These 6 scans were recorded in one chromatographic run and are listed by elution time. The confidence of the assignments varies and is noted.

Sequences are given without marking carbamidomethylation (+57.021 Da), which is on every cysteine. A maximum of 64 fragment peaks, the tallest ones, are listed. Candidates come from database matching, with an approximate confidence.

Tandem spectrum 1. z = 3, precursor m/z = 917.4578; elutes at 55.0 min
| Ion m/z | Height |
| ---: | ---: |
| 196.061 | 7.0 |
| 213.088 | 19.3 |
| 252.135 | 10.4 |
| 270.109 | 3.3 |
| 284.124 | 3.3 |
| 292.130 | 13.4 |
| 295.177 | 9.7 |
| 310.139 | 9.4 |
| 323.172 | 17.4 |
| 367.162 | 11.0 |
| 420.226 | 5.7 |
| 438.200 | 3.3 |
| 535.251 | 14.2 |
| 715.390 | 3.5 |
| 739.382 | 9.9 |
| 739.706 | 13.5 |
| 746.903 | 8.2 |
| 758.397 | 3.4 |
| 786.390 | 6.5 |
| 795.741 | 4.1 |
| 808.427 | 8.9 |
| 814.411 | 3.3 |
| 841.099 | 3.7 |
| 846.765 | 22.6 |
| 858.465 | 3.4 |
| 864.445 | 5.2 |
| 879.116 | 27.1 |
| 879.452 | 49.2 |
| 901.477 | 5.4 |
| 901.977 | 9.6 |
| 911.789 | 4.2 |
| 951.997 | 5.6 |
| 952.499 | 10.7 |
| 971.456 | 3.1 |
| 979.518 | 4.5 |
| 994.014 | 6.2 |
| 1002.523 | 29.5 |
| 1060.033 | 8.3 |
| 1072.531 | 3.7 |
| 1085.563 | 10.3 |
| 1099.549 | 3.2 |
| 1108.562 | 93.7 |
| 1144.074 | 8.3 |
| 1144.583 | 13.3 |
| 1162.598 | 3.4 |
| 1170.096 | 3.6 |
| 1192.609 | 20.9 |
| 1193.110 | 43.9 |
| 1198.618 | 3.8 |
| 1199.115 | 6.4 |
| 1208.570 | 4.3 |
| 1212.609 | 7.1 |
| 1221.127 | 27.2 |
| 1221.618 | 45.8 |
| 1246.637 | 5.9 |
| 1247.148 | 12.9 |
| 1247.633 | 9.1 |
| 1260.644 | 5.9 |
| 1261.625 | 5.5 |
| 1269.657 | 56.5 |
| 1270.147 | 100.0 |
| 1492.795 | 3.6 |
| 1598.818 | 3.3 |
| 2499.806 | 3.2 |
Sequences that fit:
* DPPGPAPDTTSVGENIIFRPS(fo)VNWR | 80%
Fragment ions:
y19 2+: 1108.562
y23 2+: 1269.657
y24 3+ isotope: 879.452
y21 2+ isotope: 1193.110
y17 2+: 1002.523
y22 2+: 1221.127
y24 3+: 879.116
y23 3+: 846.765
y21 2+: 1192.609
b2: 213.088
internal-PGPA: 323.172
b6: 535.251
b3-H2O: 292.130
y20 2+ isotope: 1144.583
b4: 367.162
y16 2+ isotope: 952.499
internal-PPG: 252.135
y15 2+ isotope: 901.977
b3: 310.139
y13 2+: 808.427
y18 2+: 1060.033
y20 2+: 1144.074
y22-NH3 2+: 1212.609
y6: 786.390
y17-NH3 2+: 994.014
y23-H2O 2+: 1260.644
internal-PPGPA: 420.226
y16 2+: 951.997
y15 2+: 901.477
prec-NH3 3+: 911.789
y8-NH3: 1072.531
y11 2+: 715.390
y13-NH3: 1598.818
y22 3+: 814.411
internal-APD: 284.124
y19-H2O 2+: 1099.549

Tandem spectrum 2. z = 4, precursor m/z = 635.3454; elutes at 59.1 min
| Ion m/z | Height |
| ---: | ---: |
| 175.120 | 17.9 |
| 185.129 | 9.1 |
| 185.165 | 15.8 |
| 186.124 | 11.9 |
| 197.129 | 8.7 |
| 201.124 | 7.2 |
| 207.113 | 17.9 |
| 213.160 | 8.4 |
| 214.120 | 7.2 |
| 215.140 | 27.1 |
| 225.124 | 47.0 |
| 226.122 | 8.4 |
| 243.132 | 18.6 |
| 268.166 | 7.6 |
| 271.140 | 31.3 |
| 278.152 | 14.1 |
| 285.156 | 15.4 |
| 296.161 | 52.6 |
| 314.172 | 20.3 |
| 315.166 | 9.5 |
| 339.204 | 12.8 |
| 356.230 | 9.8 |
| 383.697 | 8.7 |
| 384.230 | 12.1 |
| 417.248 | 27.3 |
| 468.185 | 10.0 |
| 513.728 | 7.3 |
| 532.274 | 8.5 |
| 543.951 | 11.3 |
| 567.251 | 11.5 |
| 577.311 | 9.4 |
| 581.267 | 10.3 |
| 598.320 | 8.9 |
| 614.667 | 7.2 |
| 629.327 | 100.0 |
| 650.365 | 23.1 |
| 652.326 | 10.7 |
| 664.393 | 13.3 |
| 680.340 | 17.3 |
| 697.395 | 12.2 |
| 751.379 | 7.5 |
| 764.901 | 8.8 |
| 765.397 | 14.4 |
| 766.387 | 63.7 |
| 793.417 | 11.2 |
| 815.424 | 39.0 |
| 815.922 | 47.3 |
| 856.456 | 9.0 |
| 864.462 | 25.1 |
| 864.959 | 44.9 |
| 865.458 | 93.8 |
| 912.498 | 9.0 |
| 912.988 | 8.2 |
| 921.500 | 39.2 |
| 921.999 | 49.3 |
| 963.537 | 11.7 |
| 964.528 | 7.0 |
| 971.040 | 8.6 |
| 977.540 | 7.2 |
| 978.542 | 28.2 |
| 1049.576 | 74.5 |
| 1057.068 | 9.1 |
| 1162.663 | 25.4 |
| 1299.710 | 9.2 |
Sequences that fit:
* (ac)-LSALGNVIVTNDHIALVHPDLER | 80%
Fragment ions:
y5: 629.327
y7: 865.458
y9: 1049.576
y6: 766.387
b3-H2O: 296.161
y16 2+ isotope: 921.999
y14 2+ isotope: 815.922
b2-H2O: 225.124
y15 2+: 864.959
y16 2+: 921.500
y14 2+: 815.424
internal-GNV: 271.140
y8: 978.542
y3: 417.248
a2: 215.140
y10: 1162.663
y11 2+: 650.365
b3: 314.172
b2: 243.132
y1: 175.120
internal-VI-CO: 185.165
internal-LGN: 285.156
y13 2+ isotope: 765.397
b7: 697.395
internal-NV-CO: 186.124
y14 3+: 543.951
internal-TNDH: 468.185
y5 2+: 315.166
y11: 1299.710
internal-AL: 185.129
y16-H2O 2+: 912.498
b6: 598.320
y13 2+: 764.901
y6 2+: 383.697
y17 2+: 971.040
y4: 532.274
internal-VI: 213.160
y16-NH3 2+: 912.988
internal-VT: 201.124
y16 3+: 614.667
internal-NV: 214.120

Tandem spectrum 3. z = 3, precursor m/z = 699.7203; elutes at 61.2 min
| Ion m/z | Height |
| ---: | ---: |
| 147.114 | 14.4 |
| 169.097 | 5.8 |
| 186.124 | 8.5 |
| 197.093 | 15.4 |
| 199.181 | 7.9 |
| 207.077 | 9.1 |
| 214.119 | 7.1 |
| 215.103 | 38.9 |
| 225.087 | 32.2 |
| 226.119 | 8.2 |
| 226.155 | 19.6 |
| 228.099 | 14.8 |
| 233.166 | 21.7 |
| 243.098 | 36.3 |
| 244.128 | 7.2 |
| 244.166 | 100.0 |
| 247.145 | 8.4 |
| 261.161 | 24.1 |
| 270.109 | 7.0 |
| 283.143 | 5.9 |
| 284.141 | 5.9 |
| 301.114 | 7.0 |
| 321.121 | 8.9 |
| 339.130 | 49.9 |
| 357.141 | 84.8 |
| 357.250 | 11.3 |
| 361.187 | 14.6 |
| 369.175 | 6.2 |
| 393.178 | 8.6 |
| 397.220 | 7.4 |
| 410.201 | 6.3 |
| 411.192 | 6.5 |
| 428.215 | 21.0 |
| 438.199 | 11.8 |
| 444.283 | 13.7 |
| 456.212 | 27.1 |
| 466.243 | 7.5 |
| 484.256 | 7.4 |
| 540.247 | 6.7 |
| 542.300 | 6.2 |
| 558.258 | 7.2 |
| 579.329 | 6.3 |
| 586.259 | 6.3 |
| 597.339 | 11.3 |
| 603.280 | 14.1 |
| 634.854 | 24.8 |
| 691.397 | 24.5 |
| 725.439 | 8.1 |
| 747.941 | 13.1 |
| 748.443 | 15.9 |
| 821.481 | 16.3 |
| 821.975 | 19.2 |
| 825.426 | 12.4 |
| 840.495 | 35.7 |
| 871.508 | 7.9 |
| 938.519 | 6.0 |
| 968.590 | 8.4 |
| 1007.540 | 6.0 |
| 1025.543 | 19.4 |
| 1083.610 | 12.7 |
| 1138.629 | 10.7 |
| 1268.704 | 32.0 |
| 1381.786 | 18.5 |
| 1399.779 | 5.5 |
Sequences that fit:
* (+26)-ESNVFIIGQDKPWISLPK | 90%
Mods: an acetaldehyde adduct on the N-terminus; Error: +4.0 ppm; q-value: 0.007
Fragment ions:
y2: 244.166
b3: 357.141
b3-H2O: 339.130
a2: 215.103
b2: 243.098
y7: 840.495
b2-H2O: 225.087
y11: 1268.704
b4: 456.212
y11 2+: 634.854
y12 2+: 691.397
internal-FI: 261.161
internal-FI-CO: 233.166
a4: 428.215
y2-H2O: 226.155
y14 2+ isotope: 821.975
y12: 1381.786
y14 2+: 821.481
y13 2+ isotope: 748.443
internal-NVF: 361.187
y1: 147.114
b5: 603.280
y4: 444.283
y13 2+: 747.941
b4-H2O: 438.199
y10-H2O 2+: 597.339
y3: 357.250
internal-NV-CO: 186.124
internal-VF: 247.145
y8: 968.590
y6-H2O: 725.439
internal-PWIS: 484.256
internal-DK: 244.128
internal-NV: 214.119
internal-GQD: 301.114
internal-PW: 284.141

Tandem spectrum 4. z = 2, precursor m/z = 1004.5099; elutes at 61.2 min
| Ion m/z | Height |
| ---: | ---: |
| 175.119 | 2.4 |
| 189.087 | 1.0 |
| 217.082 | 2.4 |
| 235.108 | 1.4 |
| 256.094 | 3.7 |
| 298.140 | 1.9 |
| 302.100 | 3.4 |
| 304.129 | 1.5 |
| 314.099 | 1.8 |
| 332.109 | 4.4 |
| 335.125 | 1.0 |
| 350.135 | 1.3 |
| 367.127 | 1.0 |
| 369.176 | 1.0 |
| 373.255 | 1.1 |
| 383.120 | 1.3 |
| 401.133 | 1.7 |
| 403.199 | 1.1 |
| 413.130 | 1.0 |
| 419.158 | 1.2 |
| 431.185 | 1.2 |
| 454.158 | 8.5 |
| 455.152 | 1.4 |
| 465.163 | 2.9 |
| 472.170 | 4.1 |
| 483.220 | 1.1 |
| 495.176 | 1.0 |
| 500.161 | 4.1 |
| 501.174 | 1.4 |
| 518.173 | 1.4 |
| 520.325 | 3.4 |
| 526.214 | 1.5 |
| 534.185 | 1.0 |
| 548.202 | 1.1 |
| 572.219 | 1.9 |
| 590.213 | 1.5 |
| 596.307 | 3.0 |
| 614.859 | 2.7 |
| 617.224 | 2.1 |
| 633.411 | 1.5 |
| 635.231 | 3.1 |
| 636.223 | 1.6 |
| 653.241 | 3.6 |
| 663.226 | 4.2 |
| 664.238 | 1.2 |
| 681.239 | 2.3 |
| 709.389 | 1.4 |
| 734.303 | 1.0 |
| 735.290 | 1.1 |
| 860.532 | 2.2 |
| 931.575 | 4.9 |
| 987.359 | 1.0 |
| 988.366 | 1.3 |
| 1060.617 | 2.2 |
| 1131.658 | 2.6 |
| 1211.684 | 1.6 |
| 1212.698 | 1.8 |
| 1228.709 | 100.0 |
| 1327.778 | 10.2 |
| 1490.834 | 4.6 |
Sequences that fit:
* SEDS(fo)AYVPAEANLIFVVR | 70%
Fragment ions:
y11: 1228.709
y12: 1327.778
y8: 931.575
y13: 1490.834
b3: 332.109
b6-H2O: 663.226
b5-H2O: 500.161
a6: 653.241
y4: 520.325
internal-DS(fo)A: 302.100
internal-PAEANL: 596.307
internal-DS(fo)AY: 465.163
y11 2+: 614.859
y10: 1131.658
y1: 175.119
b2: 217.082
b6: 681.239
y7: 860.532
y9: 1060.617
internal-PAE: 298.140
b3-H2O: 314.099
y11-NH3: 1211.684
y5: 633.411
b5: 518.173
internal-AY: 235.108
internal-S(fo)AY: 350.135
y3: 373.255
internal-PAEAN: 483.220
a2: 189.087
internal-PAEA: 369.176

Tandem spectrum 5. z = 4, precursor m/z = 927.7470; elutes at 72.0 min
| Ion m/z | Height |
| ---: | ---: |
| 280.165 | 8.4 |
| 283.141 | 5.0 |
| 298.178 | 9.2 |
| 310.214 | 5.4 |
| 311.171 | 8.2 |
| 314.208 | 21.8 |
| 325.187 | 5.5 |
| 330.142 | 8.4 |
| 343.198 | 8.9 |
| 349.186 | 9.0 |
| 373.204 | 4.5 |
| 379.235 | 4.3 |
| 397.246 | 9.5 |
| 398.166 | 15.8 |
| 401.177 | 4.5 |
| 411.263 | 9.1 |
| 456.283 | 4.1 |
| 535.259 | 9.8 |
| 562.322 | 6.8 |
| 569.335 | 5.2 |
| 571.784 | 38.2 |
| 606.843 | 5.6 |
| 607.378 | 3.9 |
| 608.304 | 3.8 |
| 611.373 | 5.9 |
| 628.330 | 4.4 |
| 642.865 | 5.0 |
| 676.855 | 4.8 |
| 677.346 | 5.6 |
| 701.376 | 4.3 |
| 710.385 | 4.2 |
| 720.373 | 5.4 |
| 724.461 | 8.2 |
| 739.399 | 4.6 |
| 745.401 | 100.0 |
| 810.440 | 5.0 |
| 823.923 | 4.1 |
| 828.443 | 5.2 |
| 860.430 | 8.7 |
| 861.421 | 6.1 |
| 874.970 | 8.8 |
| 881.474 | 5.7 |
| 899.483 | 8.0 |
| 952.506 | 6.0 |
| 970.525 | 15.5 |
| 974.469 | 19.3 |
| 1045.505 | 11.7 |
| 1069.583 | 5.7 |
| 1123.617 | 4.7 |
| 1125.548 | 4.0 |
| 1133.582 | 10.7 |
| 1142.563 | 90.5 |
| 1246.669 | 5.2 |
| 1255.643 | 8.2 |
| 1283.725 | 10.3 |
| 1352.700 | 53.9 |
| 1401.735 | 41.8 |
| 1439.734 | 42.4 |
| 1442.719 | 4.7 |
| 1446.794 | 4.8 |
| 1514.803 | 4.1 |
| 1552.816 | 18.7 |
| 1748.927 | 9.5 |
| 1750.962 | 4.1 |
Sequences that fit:
* TIVP(ox)GLLGTTTAAAYLASQNPVISPLPANDPIWSSR | 30%
Fragment ions:
y6: 745.401
y10: 1142.563
y12: 1352.700
y13: 1439.734
y10 2+: 571.784
b3: 314.208
y8: 974.469
y14: 1552.816
internal-PAND: 398.166
y9: 1045.505
b14: 1283.725
y4: 535.259
internal-P(ox)GLL: 397.246
y16: 1748.927
internal-ISP: 298.178
internal-ISPL: 411.263
y3: 349.186
y16 2+: 874.970
y7: 860.430
internal-ISP-H2O: 280.165
internal-SQN: 330.142
internal-NPV: 311.171
y11: 1255.643
internal-PVI: 310.214
y13 2+: 720.373
internal-PAN: 283.141
y12 2+: 676.855
b15: 1446.794
internal-ASQN: 401.177
y6 2+: 373.204
y11 2+: 628.330
internal-PLPA: 379.235
y10-NH3: 1125.548
internal-PLPAND: 608.304

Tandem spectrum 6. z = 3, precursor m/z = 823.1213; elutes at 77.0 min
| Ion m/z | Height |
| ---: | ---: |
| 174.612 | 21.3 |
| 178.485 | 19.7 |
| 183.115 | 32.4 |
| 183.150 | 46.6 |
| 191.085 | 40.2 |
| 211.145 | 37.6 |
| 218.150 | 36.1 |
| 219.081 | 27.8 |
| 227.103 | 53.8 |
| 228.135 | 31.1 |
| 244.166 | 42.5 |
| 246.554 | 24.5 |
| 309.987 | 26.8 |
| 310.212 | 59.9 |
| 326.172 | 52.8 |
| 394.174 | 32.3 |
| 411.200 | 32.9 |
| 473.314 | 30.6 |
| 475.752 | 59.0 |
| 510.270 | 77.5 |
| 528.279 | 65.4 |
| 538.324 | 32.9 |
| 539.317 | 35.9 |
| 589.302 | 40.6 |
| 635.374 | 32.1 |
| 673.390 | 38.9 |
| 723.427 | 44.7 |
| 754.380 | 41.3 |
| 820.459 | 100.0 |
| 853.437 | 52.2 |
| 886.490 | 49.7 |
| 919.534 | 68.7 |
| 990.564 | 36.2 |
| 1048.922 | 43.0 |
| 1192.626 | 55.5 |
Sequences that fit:
* QVNSVPEVPLVIDSAVFEAAAIAK | 90%
Mods: none; Chemical formula: C112H183N27O35; Error: +2.1 ppm; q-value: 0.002
Fragment ions:
y8: 820.459
b5-H2O: 510.270
y9: 919.534
b5: 528.279
internal-VPL: 310.212
y12: 1192.626
internal-PE: 227.103
internal-VPE: 326.172
b8: 853.437
internal-PL-CO: 183.150
b7: 754.380
y7: 673.390
internal-PL: 211.145
y10: 990.564
y2: 218.150
b4-H2O: 411.200
internal-PLVID: 538.324
internal-PEVPLV: 635.374
b2: 228.135
y5: 473.314

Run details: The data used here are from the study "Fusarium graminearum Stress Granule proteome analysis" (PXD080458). The origin of the sample is Fusarium graminearum. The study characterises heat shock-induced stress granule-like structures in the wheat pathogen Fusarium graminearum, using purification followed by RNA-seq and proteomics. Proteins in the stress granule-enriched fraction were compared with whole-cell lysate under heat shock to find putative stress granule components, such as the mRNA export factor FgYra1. Sample details: extract: stress granule-enriched fraction. The peptides result from digestion with trypsin. The instrument was Q Exactive.